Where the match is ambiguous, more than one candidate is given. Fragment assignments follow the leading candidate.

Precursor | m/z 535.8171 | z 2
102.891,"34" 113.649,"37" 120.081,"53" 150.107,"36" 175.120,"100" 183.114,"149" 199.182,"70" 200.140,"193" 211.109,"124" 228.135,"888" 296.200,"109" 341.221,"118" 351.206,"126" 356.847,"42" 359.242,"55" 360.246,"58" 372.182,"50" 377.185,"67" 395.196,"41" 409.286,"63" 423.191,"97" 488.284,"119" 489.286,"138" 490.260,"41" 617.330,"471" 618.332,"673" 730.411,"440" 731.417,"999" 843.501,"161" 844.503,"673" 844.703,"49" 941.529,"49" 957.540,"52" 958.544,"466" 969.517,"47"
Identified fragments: y1 +R at 175.12, y3 +IA at 359.24, y4 +E at 488.28, y5 +E at 617.33, y6 +I at 730.41, y7 +I at 843.50, y8 +N at 957.54, b2 +IN at 228.14, b3 +I at 341.22, b2-NH3 at 211.11, a2 at 200.14
Call: INIIEEIAR
P(correct): 99%
Also possible: none
Mods: none | Mass error: +6.1 ppm | Bonds covered: 7 of 8 | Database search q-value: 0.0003 | Source protein: Methyl-accepting chemotaxis protein (C3Y92_00965, A0A4P6HHR0) | Observed mass: 1069.620 Da | Residues whose order the peaks leave open: I7-A8

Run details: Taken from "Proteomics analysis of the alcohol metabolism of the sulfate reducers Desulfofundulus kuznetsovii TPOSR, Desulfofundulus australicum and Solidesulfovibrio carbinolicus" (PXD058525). The sample: material: cells; genotype: wild type; treatment: electron donor: methanol; dose: 20 mM; medium: sulfate basal medium with cobalt and vitamin B12; time: mid-exponential phase. The protein sample was treated with trypsin for digestion. Instrument = Orbitrap Exploris 480; fragmentation = HCD.